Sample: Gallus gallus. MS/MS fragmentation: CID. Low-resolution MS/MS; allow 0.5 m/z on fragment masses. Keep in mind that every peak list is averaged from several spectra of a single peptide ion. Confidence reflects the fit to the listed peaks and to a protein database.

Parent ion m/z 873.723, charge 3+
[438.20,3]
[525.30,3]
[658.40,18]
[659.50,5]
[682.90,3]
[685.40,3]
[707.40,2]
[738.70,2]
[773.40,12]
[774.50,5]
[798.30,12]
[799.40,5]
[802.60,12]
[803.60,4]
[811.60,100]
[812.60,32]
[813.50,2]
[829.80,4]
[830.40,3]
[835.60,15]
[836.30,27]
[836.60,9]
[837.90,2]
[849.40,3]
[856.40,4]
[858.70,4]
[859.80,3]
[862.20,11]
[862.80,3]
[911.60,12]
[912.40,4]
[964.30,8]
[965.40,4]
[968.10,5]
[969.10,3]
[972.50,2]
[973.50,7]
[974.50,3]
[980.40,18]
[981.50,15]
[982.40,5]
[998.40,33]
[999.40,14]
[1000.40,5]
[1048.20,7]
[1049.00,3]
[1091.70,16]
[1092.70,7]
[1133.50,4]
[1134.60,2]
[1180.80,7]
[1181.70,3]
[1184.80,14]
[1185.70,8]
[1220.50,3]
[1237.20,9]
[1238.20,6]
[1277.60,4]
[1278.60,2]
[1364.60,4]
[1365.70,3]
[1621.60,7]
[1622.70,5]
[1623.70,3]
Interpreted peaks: y6 (658.40); y7 +D (773.40); y9 +SI (973.50); y10 +C(+57.02) (1133.50); y11 +S (1220.50); y12 +G (1277.60); y13 +S (1364.60); y13 2+ (682.90); y15 +PC(+57.02) (1621.60); y15 2+ (811.60); y17 2+ +SL (911.60); y18 2+ +I (968.10); y19 2+ +C(+57.02) (1048.20); y20 2+ +S (1091.70); y21 2+ +W (1184.80); y22 3+ +H (835.60); b4 (438.20); b5 +S (525.30); b7 +C(+57.02)I (798.30); b9 +SL (998.40); b23 2+ (1237.20); y15-H2O 2+ (802.60); b9-H2O (980.40); y6 isotope (659.50); y7 isotope (774.50); b7 isotope (799.40); y9 isotope (974.50); b9 isotope (999.40); y10 isotope (1134.60); y12 isotope (1278.60); y13 isotope (1365.70); y15 isotope (1622.70)
Top candidate: GGHWSC(+57.02)ISLPC(+57.02)SGSC(+57.02)SIDGGFHIK, very high, 99%
Mods: carbamidomethylation on C6, carbamidomethylation on C11 and carbamidomethylation on C15
Elemental formula: C111H167N33O35S3
Monoisotopic mass: 2618.1464 Da
Explained intensity: 64%
Protein match: Mucin-5B (MUC5B, Q98UI9)
Organism: Gallus gallus
Order taken from the database: S8-L9, P10-C11, S16-I17, G19-I23